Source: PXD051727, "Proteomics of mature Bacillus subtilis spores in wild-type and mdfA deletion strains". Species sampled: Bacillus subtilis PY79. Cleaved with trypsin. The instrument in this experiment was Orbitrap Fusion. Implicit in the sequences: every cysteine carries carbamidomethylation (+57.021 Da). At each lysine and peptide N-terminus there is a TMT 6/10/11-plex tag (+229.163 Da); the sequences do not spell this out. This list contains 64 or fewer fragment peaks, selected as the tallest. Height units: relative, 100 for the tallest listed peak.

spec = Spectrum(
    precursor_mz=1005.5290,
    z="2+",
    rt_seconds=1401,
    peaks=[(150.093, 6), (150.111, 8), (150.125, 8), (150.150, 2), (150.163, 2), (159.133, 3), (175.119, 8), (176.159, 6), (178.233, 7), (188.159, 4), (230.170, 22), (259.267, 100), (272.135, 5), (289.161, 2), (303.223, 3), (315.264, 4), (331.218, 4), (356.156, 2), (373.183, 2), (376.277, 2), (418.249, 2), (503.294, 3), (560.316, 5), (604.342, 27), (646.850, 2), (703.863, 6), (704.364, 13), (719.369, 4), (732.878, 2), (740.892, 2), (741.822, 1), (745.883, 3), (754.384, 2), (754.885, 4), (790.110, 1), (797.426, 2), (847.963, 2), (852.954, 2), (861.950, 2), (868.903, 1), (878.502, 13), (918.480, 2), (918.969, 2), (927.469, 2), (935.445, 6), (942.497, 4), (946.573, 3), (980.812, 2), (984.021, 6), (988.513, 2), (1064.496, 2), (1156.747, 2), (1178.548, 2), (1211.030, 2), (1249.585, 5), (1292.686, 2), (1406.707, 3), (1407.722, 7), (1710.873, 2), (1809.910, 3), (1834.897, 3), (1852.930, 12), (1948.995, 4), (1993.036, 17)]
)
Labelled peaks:
175.119  y1
289.161  y2
503.294  y4
604.342  y5
719.369  y6
935.445  y8
1064.496  y9
331.218  b1
418.249  b2
946.573  b5
1406.707  b9
703.863  b9^2+
754.384  b10^2+
918.480  b13^2+
272.135  y2-17
373.183  y3-17
745.883  b10-17^2+
303.223  a1
230.170  whole tag
Proposed sequence: TSGKNESEDTLTNR
Probability correct: 99%
Could also be: none close
Modified residues: only the fixed ones
Calculated monoisotopic mass: 2009.0431 Da
Precursor error: +0.2 ppm
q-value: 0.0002
Protein: Catalase X (katX, P94377)
Position in protein: 25-38
Protein's organism: Bacillus subtilis
Order taken from the database: G3-N5, S7-E8, L11-T12